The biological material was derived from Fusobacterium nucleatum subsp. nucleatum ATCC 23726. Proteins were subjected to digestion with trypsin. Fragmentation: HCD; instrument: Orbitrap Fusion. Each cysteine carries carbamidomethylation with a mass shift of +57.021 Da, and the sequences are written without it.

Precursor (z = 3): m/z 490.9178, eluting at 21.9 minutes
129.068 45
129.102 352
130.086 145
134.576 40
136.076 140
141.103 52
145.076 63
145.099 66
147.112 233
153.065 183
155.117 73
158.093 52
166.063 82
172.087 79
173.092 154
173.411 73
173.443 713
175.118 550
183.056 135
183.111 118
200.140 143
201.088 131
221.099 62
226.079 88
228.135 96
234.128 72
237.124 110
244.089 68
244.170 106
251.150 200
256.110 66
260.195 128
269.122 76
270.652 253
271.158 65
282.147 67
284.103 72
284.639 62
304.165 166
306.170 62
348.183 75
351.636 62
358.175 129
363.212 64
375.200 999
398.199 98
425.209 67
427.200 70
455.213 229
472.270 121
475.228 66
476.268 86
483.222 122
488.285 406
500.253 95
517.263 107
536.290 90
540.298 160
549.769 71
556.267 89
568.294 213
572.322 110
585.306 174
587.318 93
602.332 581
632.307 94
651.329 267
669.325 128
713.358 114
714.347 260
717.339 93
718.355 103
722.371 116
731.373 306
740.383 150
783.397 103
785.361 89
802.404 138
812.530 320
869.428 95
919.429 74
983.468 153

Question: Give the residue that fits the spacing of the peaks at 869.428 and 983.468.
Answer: The two peaks differ by 114.040; this matches asparagine (N), residue mass 114.043.

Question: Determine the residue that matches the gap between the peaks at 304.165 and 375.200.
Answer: The spacing comes out at 71.035. That corresponds to alanine (A), residue mass 71.037.

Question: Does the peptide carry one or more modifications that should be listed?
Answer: Yes, record oxidation on M3.

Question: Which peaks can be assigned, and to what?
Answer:
y3	375.200
y5	602.332
y1	175.118
y4	488.285
y6	731.373
b6-H2O	651.329
y6-NH3	714.347
b4	455.213
b5	568.294
b2	251.150
y5-NH3	585.306
y2	304.165
a5	540.298
internal TA	173.092
b9	983.468
b7	740.383
internal NI-CO	200.140
y7	802.404
internal AE	201.088
y3-NH3	358.175
b9-H2O^2+	483.222
b7-H2O	722.371
y6-H2O	713.358
internal NI	228.135
y9-NH3^2+	500.253
b8	869.428
internal TA-CO	145.099
y1-NH3	158.093

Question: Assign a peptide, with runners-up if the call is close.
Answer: IHM[Oxidation]GITAENIAER
Posterior probability: 99%

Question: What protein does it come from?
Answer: Acetyl-CoA C-acetyltransferase (atoB, D5RE94), residues 156 to 168.

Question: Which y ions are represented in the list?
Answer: y1, y2, y3, y4, y5, y6 and y7.

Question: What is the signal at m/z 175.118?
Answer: At m/z 175.118 the ion is y1, which denotes the last residue (R), charge 1+.